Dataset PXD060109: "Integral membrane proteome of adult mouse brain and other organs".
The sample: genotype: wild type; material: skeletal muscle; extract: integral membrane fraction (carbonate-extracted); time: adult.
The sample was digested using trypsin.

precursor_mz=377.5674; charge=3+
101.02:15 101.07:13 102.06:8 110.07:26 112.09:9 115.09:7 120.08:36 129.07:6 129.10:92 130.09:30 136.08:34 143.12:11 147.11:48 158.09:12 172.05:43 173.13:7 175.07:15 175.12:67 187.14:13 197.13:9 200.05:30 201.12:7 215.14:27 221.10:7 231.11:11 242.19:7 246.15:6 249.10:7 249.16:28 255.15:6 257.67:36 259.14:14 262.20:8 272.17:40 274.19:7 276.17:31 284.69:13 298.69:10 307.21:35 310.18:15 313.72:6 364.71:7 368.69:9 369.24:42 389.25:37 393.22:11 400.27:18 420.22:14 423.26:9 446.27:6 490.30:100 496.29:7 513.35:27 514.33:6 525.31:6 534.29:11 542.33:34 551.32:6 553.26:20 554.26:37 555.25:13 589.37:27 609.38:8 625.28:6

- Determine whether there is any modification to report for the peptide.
  No, nothing to report.

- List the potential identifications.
  KKDAVVTITR
Match confidence: 99%

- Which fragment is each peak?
  112.09 → imm. R-17
129.10 → b_2^2
158.09 → y_1-17
175.12 → y_1
259.14 → y_2-17
276.17 → y_2
389.25 → y_3
490.30 → y_4
514.33 → a_5
525.31 → b_5-17
542.33 → b_5
589.37 → y_5

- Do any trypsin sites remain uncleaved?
  2, after K1 and K2.

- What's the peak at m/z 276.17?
  The peak at m/z 276.17 belongs to y_2, i.e. the last 2 residues (TR), charge 1+.